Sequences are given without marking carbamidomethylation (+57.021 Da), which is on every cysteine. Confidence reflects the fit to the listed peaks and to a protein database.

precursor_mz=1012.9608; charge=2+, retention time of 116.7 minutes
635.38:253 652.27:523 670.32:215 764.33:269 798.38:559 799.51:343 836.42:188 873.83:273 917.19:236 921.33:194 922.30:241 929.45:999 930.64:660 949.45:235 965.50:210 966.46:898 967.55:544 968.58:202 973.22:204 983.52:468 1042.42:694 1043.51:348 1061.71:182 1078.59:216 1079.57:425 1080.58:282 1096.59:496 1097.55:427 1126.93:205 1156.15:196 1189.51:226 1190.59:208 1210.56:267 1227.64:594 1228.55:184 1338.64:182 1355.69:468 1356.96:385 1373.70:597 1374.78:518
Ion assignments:
- 670.32: y(5)
- 798.38: y(6) +Q
- 929.45: y(7) +M
- 1042.42: y(8) +L
- 1189.51: y(9) +F
- 1373.70: y(11) +PS
- 652.27: b(5)
- 836.42: b(7) +PS
- 983.52: b(8) +F
- 1096.59: b(9) +L
- 1227.64: b(10) +M
- 1355.69: b(11) +Q
- 635.38: b(5)-NH3
- 965.50: b(8)-H2O
- 966.46: b(8)-NH3
- 1078.59: b(9)-H2O
- 1079.57: b(9)-NH3
- 1210.56: b(10)-NH3
- 1338.64: b(11)-NH3
- 799.51: y(6) isotope
- 930.64: y(7) isotope
- 967.55: b(8)-NH3 isotope
- 1043.51: y(8) isotope
- 1080.58: b(9)-NH3 isotope
- 1097.55: b(9) isotope
- 1190.59: y(9) isotope
- 1228.55: b(10) isotope
- 1374.78: y(11) isotope
Suggested sequence: IYFNNPSFLMQNQDFF - 90%
Calculated mass: 2023.9138 Da | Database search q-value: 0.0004 | Protein match: Endo-1,4-beta-glucanase (celM, Q601F0) | Protein's organism: Mesomycoplasma hyopneumoniae | Neutral mass: 2023.907 Da | Order taken from the database: I1-N5, P6-S7, N12-F16

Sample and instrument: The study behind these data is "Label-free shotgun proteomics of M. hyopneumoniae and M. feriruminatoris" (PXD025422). The study covers Mesomycoplasma hyopneumoniae 232 and Mycoplasma feriruminatoris. Sample details: strain: 232; material: cells; medium: Hayflick medium without glucose with 0.5% sodium pyruvate; time: 48 h growth. Digestion: trypsin. Fragmentation was carried out by CID, with LTQ Orbitrap Velos as the instrument. Fragment m/z values are accurate only to about 0.5.